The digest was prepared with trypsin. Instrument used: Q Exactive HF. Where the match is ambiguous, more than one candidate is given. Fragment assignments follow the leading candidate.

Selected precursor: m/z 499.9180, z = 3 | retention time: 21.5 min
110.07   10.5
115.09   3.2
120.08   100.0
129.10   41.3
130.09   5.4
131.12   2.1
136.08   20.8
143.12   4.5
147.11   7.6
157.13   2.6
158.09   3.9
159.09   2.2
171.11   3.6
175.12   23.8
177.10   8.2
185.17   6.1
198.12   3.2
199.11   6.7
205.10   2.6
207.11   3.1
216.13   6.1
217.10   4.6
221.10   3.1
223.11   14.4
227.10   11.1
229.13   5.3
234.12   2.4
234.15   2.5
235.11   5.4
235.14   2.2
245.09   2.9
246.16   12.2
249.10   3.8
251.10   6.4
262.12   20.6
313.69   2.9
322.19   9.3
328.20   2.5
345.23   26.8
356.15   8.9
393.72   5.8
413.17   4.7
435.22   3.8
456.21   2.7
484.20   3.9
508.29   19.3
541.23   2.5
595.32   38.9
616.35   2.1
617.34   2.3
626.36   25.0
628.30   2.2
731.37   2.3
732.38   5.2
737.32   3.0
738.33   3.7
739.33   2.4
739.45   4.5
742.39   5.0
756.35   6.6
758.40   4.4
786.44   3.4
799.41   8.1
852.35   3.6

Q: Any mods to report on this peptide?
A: No, none to report.

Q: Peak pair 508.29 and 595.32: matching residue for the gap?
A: The two peaks differ by 87.03; this matches serine (S), residue mass 87.03.

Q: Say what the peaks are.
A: 175.12 y1; 246.16 y2; 345.23 y3; 508.29 y4; 595.32 y5; 742.39 y6; 799.41 y7; 216.13 b2; 628.30 b6; 756.35 b8; 158.09 y1-NH3; 229.13 y2-NH3; 328.20 y3-NH3; 198.12 b2-H2O; 199.11 b2-NH3; 739.33 b8-NH3; 143.12 int VA-CO; 171.11 int VA; 177.10 int GF-CO; 205.10 int GF; 207.11 int FS-CO; 217.10 int FS-H2O; 223.11 int SY-CO; 227.10 int PE; 235.11 int FS; 251.10 int SY; 356.15 int PEE; 413.17 int PEEG; 484.20 int PEEGA; 120.08 immonium F; 136.08 immonium Y

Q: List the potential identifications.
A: SKPEEGAGFSYVAR [95%]

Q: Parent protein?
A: Hexamerin-like protein 2 (A0A2R2Q2F2, Locusta migratoria), residues 470 to 483.

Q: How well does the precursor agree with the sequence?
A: From the calculated m/z, 499.9159, an error of +4.1 ppm follows.

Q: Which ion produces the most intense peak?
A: Identity of m/z 120.08: immonium F - the immonium ion of phenylalanine.